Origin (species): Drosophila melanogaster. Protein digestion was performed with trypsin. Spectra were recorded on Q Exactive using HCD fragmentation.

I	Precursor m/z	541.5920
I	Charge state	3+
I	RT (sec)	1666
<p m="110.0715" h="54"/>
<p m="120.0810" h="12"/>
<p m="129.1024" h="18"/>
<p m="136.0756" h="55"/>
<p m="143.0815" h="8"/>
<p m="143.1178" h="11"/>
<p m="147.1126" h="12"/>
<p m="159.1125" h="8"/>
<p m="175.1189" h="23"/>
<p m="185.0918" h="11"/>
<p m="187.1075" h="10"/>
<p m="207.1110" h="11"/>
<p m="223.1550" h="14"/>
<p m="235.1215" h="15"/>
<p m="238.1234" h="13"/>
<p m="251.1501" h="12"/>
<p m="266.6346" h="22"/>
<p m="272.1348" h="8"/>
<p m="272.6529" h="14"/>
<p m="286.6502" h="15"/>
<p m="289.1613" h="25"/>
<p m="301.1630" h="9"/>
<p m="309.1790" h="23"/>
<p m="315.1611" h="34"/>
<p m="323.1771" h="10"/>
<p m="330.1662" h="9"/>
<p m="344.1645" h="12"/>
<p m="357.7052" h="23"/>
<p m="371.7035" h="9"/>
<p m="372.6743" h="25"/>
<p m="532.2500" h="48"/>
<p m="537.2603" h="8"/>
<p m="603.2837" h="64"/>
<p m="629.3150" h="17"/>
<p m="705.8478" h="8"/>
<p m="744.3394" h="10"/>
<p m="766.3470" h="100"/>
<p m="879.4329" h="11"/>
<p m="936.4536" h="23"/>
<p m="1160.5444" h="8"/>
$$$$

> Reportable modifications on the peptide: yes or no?
No reportable modification.

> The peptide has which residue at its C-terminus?
The residue is arginine (R).

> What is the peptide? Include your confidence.
DPHISHGIYANENR [99%]

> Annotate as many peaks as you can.
766.35 is y6, 603.28 is y5, 136.08 is immonium Y, 110.07 is immonium H, 532.25 is y4, 289.16 is y2, 372.67 is b7^2, 936.45 is y8, 175.12 is y1, 629.32 is internal-PHISHG, 223.16 is internal-HI-CO, 251.15 is internal-HI, 344.16 is b6^2, 185.09 is a2, 879.43 is y7, 744.34 is b7, 1160.54 is y10, 272.13 is y2-NH3, 705.85 is y12^2, 537.26 is y9^2